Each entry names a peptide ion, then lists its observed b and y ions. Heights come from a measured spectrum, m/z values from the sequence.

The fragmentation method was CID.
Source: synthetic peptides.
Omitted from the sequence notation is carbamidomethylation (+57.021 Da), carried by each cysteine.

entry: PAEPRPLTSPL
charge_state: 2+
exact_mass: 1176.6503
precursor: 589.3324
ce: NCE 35
moz: [169.097, 229.155, 298.140, 316.187, 381.219, 395.193, 417.234, 431.743, 440.766, 475.259, 505.287, 523.785, 530.318, 540.806, 551.294, 627.371, 648.346, 761.430, 783.472, 862.478, 880.525, 949.510, 1009.568, 1046.563, 1080.605]
rel_int: [4, 70, 34, 19, 3, 2, 3, 3, 3, 15, 7, 47, 6, 6, 15, 8, 2, 9, 1, 26, 84, 100, 26, 2, 11]
ion: ["b2", "y2", "b3", "y3", "b7²⁺", "b4", "y4", "b8²⁺", "y8²⁺", "b9²⁺", "y9²⁺", "b10²⁺", "y5", "y10²⁺", "b5", "y6", "b6", "b7", "y7", "b8", "y8", "b9", "y9", "b10", "y10"]

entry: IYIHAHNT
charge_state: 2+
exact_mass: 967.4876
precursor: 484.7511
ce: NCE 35
moz: [234.108, 277.155, 346.677, 368.200, 371.167, 390.239, 425.222, 428.209, 442.204, 527.298, 579.263, 598.335, 692.347, 735.394, 855.411]
rel_int: [9, 70, 57, 9, 17, 13, 100, 100, 48, 22, 61, 13, 100, 39, 13]
ion: ["y2", "b2", "y6²⁺", "b6²⁺", "y3", "b3", "b7²⁺", "y7²⁺", "y4", "b4", "y5", "b5", "y6", "b6", "y7"]

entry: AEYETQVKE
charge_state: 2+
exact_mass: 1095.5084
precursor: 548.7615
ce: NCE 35
moz: [201.087, 276.155, 364.150, 375.224, 448.722, 475.235, 493.193, 503.282, 513.243, 594.241, 604.330, 722.299, 733.373, 821.368, 896.436, 949.463]
rel_int: [31, 61, 10, 17, 47, 19, 19, 12, 4, 8, 32, 16, 28, 99, 100, 41]
ion: ["b2", "y2", "b3", "y3", "y7²⁺", "b8²⁺", "b4", "y4", "y8²⁺", "b5", "y5", "b6", "y6", "b7", "y7", "b8"]

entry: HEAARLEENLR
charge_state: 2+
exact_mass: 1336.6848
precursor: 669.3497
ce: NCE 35
moz: [267.109, 283.146, 288.203, 338.146, 402.246, 404.209, 409.183, 465.262, 468.730, 500.780, 525.752, 531.289, 536.299, 565.284, 582.294, 600.820, 660.331, 678.368, 773.415, 807.411, 929.516, 936.453, 1050.496, 1071.591, 1163.580]
rel_int: [8, 1, 2, 2, 23, 1, 2, 2, 2, 4, 12, 27, 100, 8, 10, 8, 30, 2, 17, 27, 1, 24, 8, 3, 16]
ion: ["b2", "b5²⁺", "y2", "b3", "y3", "b7²⁺", "b4", "y7²⁺", "b8²⁺", "y8²⁺", "b9²⁺", "y4", "y9²⁺", "b5", "b10²⁺", "y10²⁺", "y5", "b6", "y6", "b7", "y7", "b8", "b9", "y9", "b10"]

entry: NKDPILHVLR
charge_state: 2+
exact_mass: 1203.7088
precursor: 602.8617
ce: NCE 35
moz: [175.119, 243.145, 288.203, 341.200, 358.172, 375.753, 387.271, 424.279, 455.225, 481.793, 524.330, 545.840, 568.309, 637.414, 681.393, 750.498, 818.452, 847.551, 917.520, 962.578, 1030.604]
rel_int: [1, 14, 3, 9, 32, 1, 4, 6, 1, 4, 12, 10, 4, 7, 5, 2, 3, 100, 2, 45, 3]
ion: ["y1", "b2", "y2", "b6²⁺", "b3", "y6²⁺", "y3", "y7²⁺", "b4", "y8²⁺", "y4", "y9²⁺", "b5", "y5", "b6", "y6", "b7", "y7", "b8", "y8", "b9"]

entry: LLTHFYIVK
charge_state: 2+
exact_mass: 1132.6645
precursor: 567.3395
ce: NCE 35
moz: [227.175, 246.181, 328.223, 359.265, 403.732, 444.753, 454.255, 465.282, 494.287, 510.797, 522.329, 612.350, 669.397, 775.414, 806.456, 888.498, 907.504, 987.566, 1020.588]
rel_int: [8, 6, 4, 3, 18, 1, 100, 5, 2, 22, 10, 5, 21, 4, 17, 11, 42, 16, 1]
ion: ["b2", "y2", "b3", "y3", "y6²⁺", "b7²⁺", "y7²⁺", "b4", "b8²⁺", "y8²⁺", "y4", "b5", "y5", "b6", "y6", "b7", "y7", "b8", "y8"]

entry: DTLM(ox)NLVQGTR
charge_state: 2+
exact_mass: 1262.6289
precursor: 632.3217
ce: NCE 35
moz: [217.082, 276.167, 330.166, 333.188, 461.247, 467.742, 477.201, 524.284, 560.315, 574.808, 591.244, 673.399, 704.328, 787.442, 803.397, 931.455, 934.477, 988.477, 1047.562, 1089.525]
rel_int: [1, 6, 4, 68, 100, 9, 16, 52, 75, 8, 11, 14, 40, 51, 49, 32, 24, 5, 3, 18]
ion: ["b2", "y2", "b3", "y3", "y4", "y8²⁺", "b4", "y9²⁺", "y5", "y10²⁺", "b5", "y6", "b6", "y7", "b7", "b8", "y8", "b9", "y9", "b10"]

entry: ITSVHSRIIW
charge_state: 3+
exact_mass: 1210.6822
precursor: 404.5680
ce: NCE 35
moz: [205.097, 215.139, 269.653, 313.169, 318.181, 391.219, 447.761, 455.767, 499.283, 504.303, 549.806, 587.366, 674.398, 894.516]
rel_int: [21, 12, 2, 1, 3, 9, 14, 3, 97, 42, 100, 2, 4, 2]
ion: ["y1", "b2", "b5²⁺", "b6²⁺", "y2", "b7²⁺", "b8²⁺", "y7²⁺", "y8²⁺", "b9²⁺", "y9²⁺", "y4", "y5", "b8"]

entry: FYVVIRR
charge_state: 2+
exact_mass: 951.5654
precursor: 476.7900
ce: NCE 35
moz: [175.119, 272.190, 311.139, 321.724, 331.220, 403.256, 410.207, 444.304, 509.276, 543.373, 622.360, 642.441, 778.461, 805.504]
rel_int: [69, 11, 100, 41, 11, 36, 39, 34, 11, 52, 3, 57, 89, 5]
ion: ["y1", "y4²⁺", "b2", "y5²⁺", "y2", "y6²⁺", "b3", "y3", "b4", "y4", "b5", "y5", "b6", "y6"]

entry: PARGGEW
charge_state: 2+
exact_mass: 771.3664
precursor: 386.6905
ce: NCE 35
moz: [169.097, 205.097, 284.646, 325.198, 334.140, 439.241, 448.183, 568.284, 604.284, 675.321]
rel_int: [2, 36, 19, 7, 1, 7, 1, 100, 10, 13]
ion: ["b2", "y1", "b6²⁺", "b3", "y2", "b5", "y4", "b6", "y5", "y6"]